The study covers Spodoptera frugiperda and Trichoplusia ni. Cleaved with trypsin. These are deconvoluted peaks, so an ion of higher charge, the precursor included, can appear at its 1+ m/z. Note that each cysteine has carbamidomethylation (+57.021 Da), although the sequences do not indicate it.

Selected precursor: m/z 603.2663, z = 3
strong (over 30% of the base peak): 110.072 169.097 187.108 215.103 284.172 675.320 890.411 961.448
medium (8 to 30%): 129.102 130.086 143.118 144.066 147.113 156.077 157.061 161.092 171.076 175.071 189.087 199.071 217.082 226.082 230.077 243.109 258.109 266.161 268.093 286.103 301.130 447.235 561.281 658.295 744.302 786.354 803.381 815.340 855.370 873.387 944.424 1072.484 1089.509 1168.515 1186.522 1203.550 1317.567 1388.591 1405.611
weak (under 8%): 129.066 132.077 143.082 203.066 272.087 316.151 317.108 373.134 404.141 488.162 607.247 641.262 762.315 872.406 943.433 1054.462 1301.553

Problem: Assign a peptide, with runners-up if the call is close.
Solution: VDTSSDNQASQNNYHK - high

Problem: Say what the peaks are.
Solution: H immonium 110.07; y1-H2O 129.10; y1-NH3 130.09; y1 147.11; SS-H2O internal 157.06; TS-CO internal 161.09; TS-H2O internal 171.08; SS internal 175.07; a2 187.11; TS internal 189.09; DT-H2O internal 199.07; SD internal 203.07; b2 215.10; DT internal 217.08; DN internal 230.08; NQ internal 243.11; y2-H2O 266.16; y2 284.17; YH internal 301.13; b3 316.15; SDN internal 317.11; SSDN internal 404.14; y3 447.24; y4 561.28; y5-NH3 658.30; y5 675.32; y6-NH3 786.35; y6 803.38; y7-H2O 872.41; y7-NH3 873.39; y7 890.41; y8-H2O 943.43; y8-NH3 944.42; y8 961.45; y9-NH3 1072.48; y9 1089.51; y10-NH3 1186.52; y10 1203.55; y11-NH3 1301.55; y12-NH3 1388.59; y12 1405.61